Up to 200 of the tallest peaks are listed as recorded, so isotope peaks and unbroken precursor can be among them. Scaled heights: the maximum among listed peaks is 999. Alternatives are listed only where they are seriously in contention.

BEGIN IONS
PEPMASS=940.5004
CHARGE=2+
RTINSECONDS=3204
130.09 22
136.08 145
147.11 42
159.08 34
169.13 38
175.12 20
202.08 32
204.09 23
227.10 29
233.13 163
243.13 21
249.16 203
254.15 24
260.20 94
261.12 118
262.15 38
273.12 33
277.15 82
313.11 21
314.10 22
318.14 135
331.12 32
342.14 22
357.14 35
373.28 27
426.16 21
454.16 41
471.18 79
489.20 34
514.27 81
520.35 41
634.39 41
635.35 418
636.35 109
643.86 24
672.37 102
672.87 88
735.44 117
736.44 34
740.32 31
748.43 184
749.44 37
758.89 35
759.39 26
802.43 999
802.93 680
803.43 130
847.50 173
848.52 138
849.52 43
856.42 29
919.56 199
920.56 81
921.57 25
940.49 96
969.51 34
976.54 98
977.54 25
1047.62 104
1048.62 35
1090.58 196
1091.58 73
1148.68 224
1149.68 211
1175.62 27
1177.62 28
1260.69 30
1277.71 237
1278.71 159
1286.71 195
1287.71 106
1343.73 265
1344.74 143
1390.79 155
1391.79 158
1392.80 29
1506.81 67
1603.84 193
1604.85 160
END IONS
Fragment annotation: 136.08 -> imm. Y; 175.12 -> y1; 233.13 -> internal PY-CO; 249.16 -> a2; 254.15 -> internal GPV; 261.12 -> internal PY; 262.15 -> y2; 277.15 -> b2; 318.14 -> internal PYG; 514.27 -> internal PYGPV; 635.35 -> y5; 636.35 -> y5 isotope; 643.86 -> y11++; 672.37 -> y12++; 672.87 -> y12++ isotope; 748.43 -> y6; 749.44 -> y6 isotope; 802.43 -> y14++; 802.93 -> y14++ isotope; 803.43 -> y14++ 2nd isotope; 847.50 -> y7; 976.54 -> y8; 977.54 -> y8 isotope; 1090.58 -> y9; 1091.58 -> y9 isotope; 1286.71 -> y11; 1287.71 -> y11 isotope; 1343.73 -> y12; 1344.74 -> y12 isotope; 1603.84 -> y14; 1604.85 -> y14 isotope
Peptide call: YIPYGPVNEVLPYLSR
Chance of being right: 99%
Alternative assignments: n/a
PTMs: none | Chemical formula: C90H134N20O24 | Theoretical neutral mass: 1878.9880 Da | Mass error: -0.9 ppm | Share of listed intensity explained: 63% | Bond coverage: 10 of 15 | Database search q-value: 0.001 | Measured neutral mass: 1878.986 Da

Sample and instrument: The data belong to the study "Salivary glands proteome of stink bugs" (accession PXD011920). Experimental condition: material: salivary glands (mature females); extract: soluble protein, trypsin digest. The proteins had been digested by trypsin. These spectra were measured on Q Exactive Plus.